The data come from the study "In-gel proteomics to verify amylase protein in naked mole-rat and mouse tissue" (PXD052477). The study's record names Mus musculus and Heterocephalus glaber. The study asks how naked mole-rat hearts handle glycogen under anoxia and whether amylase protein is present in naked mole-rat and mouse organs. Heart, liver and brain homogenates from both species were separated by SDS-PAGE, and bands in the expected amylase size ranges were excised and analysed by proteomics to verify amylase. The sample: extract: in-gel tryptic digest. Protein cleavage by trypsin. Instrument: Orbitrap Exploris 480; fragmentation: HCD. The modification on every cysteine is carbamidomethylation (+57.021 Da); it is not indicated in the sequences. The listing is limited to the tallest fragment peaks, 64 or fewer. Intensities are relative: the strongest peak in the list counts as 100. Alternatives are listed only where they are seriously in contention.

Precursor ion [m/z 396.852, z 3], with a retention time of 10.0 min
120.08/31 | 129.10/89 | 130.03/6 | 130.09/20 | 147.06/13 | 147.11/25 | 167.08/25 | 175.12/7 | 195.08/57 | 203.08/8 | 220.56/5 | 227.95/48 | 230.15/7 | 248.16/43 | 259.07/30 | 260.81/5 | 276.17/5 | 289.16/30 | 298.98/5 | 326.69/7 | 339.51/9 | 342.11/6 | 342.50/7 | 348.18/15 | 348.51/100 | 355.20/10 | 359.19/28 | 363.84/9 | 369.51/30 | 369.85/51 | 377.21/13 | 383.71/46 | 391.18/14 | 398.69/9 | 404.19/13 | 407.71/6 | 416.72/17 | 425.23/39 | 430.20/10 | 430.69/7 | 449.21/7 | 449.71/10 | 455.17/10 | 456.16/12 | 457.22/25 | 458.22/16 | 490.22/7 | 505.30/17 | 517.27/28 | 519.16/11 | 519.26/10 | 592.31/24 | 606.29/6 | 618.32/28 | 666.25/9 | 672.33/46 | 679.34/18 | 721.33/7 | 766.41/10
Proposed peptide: QM(ox)M(ox)GGFKETK - firm
PTMs: oxidation on M2 and oxidation on M3 | Molecular formula: C49H81N13O17S2 | Calculated mass: 1187.5315 Da | Share of listed intensity explained: 39%
Fragment annotation: 147.11 [y(1)] | 248.16 [y(2)] | 377.21 [y(3)] | 505.30 [y(4)] | 326.69 [y(5)^2] | 355.20 [y(6)^2] | 766.41 [y(7)] | 383.71 [y(7)^2] | 457.22 [y(8)^2] | 129.10 [y(1)-H2O] | 130.09 [y(1)-NH3] | 230.15 [y(2)-H2O] | 359.19 [y(3)-H2O] | 425.23 [y(8)-CH4SO^2] | 259.07 [b(2)-NH3] | 519.16 [b(5)-H2O] | 666.25 [b(6)-H2O] | 391.18 [p-NH3^3] | 120.08 [immonium F]